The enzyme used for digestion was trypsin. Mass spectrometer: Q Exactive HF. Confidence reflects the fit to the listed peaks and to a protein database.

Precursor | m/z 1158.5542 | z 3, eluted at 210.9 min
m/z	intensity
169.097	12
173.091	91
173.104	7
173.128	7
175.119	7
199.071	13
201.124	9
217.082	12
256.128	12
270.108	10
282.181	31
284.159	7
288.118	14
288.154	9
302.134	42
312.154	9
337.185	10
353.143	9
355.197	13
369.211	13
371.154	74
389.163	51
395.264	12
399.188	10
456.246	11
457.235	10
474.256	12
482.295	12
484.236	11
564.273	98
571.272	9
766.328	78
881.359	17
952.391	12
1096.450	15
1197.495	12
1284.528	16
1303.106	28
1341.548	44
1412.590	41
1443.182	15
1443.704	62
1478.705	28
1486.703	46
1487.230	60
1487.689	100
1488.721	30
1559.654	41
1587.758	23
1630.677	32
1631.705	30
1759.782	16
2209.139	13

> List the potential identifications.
{"TAESISPAILFIDELDKAFAGSTGSADSDGGTSSR": "secure, 99%"}

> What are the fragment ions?
* 169.10 = int. PA
* 173.09 = b2
* 173.13 = int. SI-28
* 175.12 = y1
* 199.07 = int. ES-18
* 201.12 = int. SI
* 217.08 = int. ES
* 256.13 = int. SPA
* 270.11 = int. AES-18
* 282.18 = int. PAI
* 288.12 = int. AES
* 288.15 = int. SIS
* 302.13 = b3
* 369.21 = int. ISPA
* 371.15 = b4-18
* 389.16 = b4
* 395.26 = int. PAIL
* 484.24 = b5-18
* 564.27 = y6
* 571.27 = b6-18
* 766.33 = y8
* 881.36 = y9
* 952.39 = y10
* 1096.45 = y12
* 1197.50 = y13
* 1284.53 = y14
* 1341.55 = y15
* 1412.59 = y16
* 1443.18 = y29^2+
* 1486.70 = y30^2+
* 1559.65 = y17
* 1630.68 = y18

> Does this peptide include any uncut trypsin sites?
Missed cleavage count: 1; located after K17.

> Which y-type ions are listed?
y1, y6, y8, y9, y10, y12, y13, y14, y15, y16, y17, y18, y29 and y30.